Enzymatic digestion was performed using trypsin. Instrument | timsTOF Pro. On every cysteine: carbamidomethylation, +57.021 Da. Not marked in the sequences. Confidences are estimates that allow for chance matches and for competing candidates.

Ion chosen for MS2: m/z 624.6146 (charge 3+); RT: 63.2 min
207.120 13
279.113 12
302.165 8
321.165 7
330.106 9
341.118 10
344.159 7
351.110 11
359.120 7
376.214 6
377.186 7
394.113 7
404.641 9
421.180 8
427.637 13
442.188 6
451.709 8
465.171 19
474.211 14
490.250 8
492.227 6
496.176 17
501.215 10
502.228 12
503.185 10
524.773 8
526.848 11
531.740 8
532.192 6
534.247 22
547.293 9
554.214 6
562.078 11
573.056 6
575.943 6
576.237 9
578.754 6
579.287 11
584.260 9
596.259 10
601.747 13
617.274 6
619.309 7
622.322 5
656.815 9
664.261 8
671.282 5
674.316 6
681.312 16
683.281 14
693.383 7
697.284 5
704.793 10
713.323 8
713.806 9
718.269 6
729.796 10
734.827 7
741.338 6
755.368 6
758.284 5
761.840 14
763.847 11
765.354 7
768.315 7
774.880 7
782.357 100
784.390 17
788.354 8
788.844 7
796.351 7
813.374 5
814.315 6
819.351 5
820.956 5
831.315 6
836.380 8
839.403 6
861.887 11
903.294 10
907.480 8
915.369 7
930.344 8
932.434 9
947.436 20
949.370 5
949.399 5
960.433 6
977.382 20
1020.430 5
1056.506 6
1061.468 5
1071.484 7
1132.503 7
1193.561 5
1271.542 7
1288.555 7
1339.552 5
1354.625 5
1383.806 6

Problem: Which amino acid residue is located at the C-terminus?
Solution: Arginine (R).

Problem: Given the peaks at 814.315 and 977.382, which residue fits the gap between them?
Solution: The gap equals 163.067 and corresponds to tyrosine (Y), which has a residue mass of 163.063.

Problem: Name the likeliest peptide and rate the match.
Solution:
1. MFAPHDDYLTFACQR (near certain, 99%)

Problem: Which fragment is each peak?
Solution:
782.357,y6
534.247,y4
977.382,b8
465.171,internal PHDD
681.312,y5
761.840,y12 2+
279.113,b2
861.887,y14-H2O 2+
704.793,y11-NH3 2+
596.259,b10 2+
584.260,b5
788.354,y13-H2O 2+
421.180,internal APHD
713.323,y11 2+
1271.542,y10-NH3
1288.555,y10
788.844,y13-NH3 2+
578.754,y9-NH3 2+
814.315,b7